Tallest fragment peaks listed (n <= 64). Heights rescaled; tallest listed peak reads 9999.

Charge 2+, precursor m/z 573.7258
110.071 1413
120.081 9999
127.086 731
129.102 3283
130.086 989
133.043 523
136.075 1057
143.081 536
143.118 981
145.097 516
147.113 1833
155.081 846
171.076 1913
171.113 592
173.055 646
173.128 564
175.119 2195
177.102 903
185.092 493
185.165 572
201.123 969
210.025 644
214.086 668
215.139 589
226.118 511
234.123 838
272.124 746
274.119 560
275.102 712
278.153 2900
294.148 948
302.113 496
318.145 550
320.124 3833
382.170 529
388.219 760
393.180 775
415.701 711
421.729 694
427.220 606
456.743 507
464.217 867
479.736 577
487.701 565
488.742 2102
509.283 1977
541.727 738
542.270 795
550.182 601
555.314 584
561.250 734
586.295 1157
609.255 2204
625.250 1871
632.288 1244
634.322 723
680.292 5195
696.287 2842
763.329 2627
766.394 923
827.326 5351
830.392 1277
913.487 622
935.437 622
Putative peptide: DGFM[Oxidation]ASEDMK
Estimated confidence: fairly confident
Next best: DGFMASEDM[Oxidation]K (doubtful)
Too few site-determining ions to place the modification firmly.
Modifications: oxidation on M4 | Chemical formula: C46H71N11O19S2 | Calculated mass: 1145.4369 Da | Mass error: +0.1 ppm | Explained intensity: 48% | Bond coverage: 7 of 9 | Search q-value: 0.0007 | From protein: Fibrillin-1 (FBN1, P35555) | Taxon: Homo sapiens | Observed mass: 1145.437 Da
Peak labels, assuming the first:
y1+ 147.113
y2+ 278.153
y3+ 393.180
y5+ 609.255
y6+ 680.292
y7+ 827.326
y8++ 487.701
b2+ 173.055
b3+ 320.124
y1-H2O+ 129.102
y1-NH3+ 130.086
y7-CH4SO+ 763.329
b3-H2O+ 302.113
parent-CH4SO++ 541.727
F immonium 120.081

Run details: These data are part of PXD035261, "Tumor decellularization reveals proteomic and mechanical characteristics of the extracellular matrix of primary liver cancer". The sample was sourced from Homo sapiens. The proteins underwent trypsin digestion. For these measurements the instrument was Orbitrap Fusion Lumos and fragmentation was done by HCD.